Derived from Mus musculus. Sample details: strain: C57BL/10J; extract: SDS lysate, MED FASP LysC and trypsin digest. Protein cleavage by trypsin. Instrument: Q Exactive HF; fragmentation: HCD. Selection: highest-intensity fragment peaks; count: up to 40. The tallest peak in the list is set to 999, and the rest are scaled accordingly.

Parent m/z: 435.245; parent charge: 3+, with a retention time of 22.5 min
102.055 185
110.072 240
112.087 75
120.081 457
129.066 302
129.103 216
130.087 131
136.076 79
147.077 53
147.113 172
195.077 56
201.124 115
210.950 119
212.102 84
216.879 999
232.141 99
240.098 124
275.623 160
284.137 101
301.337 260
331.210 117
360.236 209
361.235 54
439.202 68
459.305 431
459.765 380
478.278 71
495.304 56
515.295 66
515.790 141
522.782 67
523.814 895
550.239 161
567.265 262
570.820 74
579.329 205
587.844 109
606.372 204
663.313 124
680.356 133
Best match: EQGNRLFVGRK
Certainty: confident
Competing matches: nothing close
Modifications: none | Molecular formula: C56H94N20O16 | Monoisotopic mass: 1302.7157 Da | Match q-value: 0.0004 | Precursor neutral mass: 1302.713 Da | Residues whose order the peaks leave open: N4-L6, G9-R10
Explained peaks: 102.06 is a1 | 112.09 is immonium R-17 | 120.08 is immonium F | 129.10 is y1-18 | 130.09 is y1-17 | 147.11 is y1 | 240.10 is b2-18 | 284.14 is b5-18(2+) | 360.24 is y3 | 459.31 is y4 | 495.30 is y8(2+) | 523.81 is y9(2+) | 567.27 is b5-18 | 579.33 is y10-17(2+) | 587.84 is y10(2+) | 606.37 is y5